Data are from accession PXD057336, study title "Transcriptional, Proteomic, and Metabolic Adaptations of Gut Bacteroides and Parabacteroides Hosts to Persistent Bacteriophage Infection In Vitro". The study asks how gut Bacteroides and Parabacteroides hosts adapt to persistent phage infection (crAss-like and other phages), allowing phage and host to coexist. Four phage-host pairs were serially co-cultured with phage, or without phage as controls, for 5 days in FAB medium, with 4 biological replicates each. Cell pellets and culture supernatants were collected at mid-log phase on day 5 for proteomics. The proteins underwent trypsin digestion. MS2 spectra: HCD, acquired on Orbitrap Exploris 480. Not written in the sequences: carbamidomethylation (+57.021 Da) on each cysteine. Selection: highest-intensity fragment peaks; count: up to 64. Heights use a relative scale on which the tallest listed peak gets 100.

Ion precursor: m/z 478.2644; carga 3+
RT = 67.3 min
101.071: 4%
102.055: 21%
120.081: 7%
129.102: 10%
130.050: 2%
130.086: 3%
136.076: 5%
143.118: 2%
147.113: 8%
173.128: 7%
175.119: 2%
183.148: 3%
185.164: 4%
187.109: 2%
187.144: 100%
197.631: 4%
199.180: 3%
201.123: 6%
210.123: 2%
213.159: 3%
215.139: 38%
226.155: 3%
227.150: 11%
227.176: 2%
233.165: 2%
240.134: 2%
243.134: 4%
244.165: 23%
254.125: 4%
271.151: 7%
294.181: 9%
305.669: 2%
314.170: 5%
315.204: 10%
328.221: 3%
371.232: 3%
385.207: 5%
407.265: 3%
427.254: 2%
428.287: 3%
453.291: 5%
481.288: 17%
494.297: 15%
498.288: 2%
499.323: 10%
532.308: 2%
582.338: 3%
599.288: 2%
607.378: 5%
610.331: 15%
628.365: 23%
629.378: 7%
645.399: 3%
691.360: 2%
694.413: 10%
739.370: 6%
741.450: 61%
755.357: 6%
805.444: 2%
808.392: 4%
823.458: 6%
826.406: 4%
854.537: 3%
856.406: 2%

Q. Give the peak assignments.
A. [(102.055, "immonium E"), (120.081, "immonium F"), (129.102, "y1-H2O"), (130.086, "y1-NH3"), (147.113, "y1"), (254.125, "b2-NH3"), (271.151, "b2"), (294.181, "y2"), (305.669, "b5++"), (407.265, "y3"), (453.291, "a4"), (481.288, "b4"), (494.297, "y4"), (582.338, "a5"), (607.378, "y5"), (610.331, "b5"), (694.413, "y6"), (739.370, "b6"), (805.444, "y7-H2O"), (808.392, "b7-H2O"), (823.458, "y7"), (826.406, "b7")]

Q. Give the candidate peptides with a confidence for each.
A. NRPIEESLSLFK (very strong, 99%)
Likely interfering peptide: TLLEAIAPK, charge 2, m/z 478.29; its peaks: b2 215.139, y2 244.165, y3 315.204, b3 328.221, y4 428.287, y5 499.323, y6 628.365, y7 741.450, y8 854.537